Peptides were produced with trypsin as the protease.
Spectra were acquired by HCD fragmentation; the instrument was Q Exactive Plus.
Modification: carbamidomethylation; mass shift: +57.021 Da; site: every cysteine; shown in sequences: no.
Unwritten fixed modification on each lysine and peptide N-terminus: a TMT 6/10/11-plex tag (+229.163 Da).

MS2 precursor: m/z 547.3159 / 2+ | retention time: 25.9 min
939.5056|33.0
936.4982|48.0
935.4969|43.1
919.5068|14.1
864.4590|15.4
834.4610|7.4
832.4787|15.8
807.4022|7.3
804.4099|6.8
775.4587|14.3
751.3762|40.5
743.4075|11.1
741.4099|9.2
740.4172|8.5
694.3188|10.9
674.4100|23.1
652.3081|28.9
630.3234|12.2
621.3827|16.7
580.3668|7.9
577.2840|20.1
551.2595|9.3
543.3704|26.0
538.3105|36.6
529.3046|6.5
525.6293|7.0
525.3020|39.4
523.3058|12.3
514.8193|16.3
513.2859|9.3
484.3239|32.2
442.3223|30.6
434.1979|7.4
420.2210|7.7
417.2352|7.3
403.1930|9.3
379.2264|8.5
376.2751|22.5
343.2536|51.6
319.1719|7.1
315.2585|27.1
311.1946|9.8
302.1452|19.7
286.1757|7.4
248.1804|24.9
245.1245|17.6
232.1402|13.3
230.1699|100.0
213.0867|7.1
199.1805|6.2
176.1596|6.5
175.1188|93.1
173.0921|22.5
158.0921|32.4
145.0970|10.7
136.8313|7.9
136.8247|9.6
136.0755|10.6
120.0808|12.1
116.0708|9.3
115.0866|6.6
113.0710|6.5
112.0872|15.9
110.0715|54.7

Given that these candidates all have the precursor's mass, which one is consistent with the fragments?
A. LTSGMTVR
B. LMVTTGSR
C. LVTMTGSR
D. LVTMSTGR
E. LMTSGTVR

LVTMTGSR, option C. How many b and y ions match? 4 for A, 9 for B, 13 for C, 11 for D and 4 for E.

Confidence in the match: firm
Marked peaks: 112.09 imm R-NH3 | 158.09 y(1)-NH3 | 175.12 y(1) | 230.17 intact tag | 245.12 y(2)-NH3 | 302.15 y(3)-NH3 | 315.26 a(1) | 319.17 y(3) | 343.25 b(1) | 403.19 y(4)-NH3 | 420.22 y(4) | 442.32 b(2) | 538.31 precursor-H2O 2+ | 543.37 b(3) | 551.26 y(5) | 652.31 y(6) | 674.41 b(4) | 751.38 y(7) | 775.46 b(5) | 832.48 b(6) | 919.51 b(7)
Likely co-fragmented peptide: AM(ox)ELNPDHPLVR (3+, m/z 546.29): 484.32 y(4) | 577.28 b(3) | 621.38 y(5) | 804.41 b(5)